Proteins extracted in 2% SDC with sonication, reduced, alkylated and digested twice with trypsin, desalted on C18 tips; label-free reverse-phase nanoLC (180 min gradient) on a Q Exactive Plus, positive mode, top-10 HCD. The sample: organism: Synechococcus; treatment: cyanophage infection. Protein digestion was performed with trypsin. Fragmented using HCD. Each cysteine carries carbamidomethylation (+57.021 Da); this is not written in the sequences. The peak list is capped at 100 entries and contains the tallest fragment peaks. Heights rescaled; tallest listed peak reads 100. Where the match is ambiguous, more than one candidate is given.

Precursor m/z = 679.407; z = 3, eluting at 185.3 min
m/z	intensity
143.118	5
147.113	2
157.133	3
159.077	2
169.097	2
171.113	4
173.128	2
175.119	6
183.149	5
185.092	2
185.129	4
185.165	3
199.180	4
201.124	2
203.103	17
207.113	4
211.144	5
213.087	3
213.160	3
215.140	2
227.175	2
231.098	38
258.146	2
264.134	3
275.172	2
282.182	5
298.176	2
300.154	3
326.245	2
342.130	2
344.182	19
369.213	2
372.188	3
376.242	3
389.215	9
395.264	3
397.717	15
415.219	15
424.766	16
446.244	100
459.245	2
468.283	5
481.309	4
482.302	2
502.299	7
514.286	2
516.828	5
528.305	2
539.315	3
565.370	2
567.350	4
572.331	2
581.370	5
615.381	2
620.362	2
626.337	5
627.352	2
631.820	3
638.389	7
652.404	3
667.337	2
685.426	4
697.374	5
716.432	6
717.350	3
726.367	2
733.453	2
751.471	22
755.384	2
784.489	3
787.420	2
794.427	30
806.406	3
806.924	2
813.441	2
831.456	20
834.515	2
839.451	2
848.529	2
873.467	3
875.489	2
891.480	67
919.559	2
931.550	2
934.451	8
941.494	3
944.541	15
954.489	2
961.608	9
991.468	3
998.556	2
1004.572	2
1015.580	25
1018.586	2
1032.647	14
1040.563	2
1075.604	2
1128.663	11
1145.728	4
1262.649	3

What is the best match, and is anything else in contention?
LPLSAVVAPLALPPASAGVHR
Confidence in the match: very strong
Lower-ranked matches: n/a

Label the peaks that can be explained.
y(9) 2+	446.24
y(9)	891.48
y(8)	794.43
b(8)	751.47
y(8) 2+	397.72
b(11)	1032.65
b(10)	961.61
y(1)	175.12
internal APL	282.18
y(6)	626.34
b(2)	211.14
internal PLSAV	468.28
internal AV-CO	143.12
b(6)	581.37
y(7)	697.37
a(2)	183.15
b(12)	1145.73
internal AV	171.11
internal PLSAVV	567.35
internal LA	185.13
internal LA-CO	157.13
internal PLAL	395.26
y(9)-H2O	873.47
b(20) 2+	931.55
y(11)	1075.60
internal PLSA	369.21
y(10)	1004.57
internal LS-CO	173.13
b(5)	482.30
internal AP	169.10
internal LS	201.12
internal SA	159.08
internal PLS	298.18
internal SAV	258.15
b(9)	848.53

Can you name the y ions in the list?
y1, y6, y7, y8, y9, y10 and y11.